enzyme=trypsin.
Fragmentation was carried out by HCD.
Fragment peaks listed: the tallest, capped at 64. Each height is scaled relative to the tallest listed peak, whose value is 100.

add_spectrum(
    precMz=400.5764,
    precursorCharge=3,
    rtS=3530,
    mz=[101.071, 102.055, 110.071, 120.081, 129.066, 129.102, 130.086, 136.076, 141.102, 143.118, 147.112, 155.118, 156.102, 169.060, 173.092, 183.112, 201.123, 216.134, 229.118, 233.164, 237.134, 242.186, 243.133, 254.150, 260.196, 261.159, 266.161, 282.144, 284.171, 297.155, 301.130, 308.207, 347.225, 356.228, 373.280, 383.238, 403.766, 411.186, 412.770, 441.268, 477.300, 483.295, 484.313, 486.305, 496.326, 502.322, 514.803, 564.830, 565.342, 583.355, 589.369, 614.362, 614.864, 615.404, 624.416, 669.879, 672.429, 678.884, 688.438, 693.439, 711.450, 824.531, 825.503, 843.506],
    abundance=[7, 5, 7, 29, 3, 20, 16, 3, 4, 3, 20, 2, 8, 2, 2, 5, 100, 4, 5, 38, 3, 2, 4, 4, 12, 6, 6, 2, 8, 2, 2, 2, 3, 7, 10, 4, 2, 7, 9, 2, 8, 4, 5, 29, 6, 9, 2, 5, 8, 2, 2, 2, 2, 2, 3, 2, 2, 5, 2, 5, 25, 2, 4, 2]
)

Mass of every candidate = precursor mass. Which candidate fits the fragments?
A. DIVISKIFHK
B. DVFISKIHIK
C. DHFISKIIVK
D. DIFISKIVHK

Option D: DIFISKIVHK.

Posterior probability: 99%
Ion assignments: imm. H 110.071, imm. F 120.081, y1-H2O 129.102, y1-NH3 130.086, y1 147.112, a2 201.123, SK internal 216.134, b2 229.118, IF-CO internal 233.164, VH internal 237.134, KI internal 242.186, IF internal 261.159, y2-H2O 266.161, y2 284.171, y6-H2O^2 347.225, y6^2 356.228, y3 383.238, y7-H2O^2 403.766, y7^2 412.770, y8-H2O^2 477.300, y8^2 486.305, y4 496.326, y5 624.416, y6-H2O 693.439, y6 711.450, y7 824.531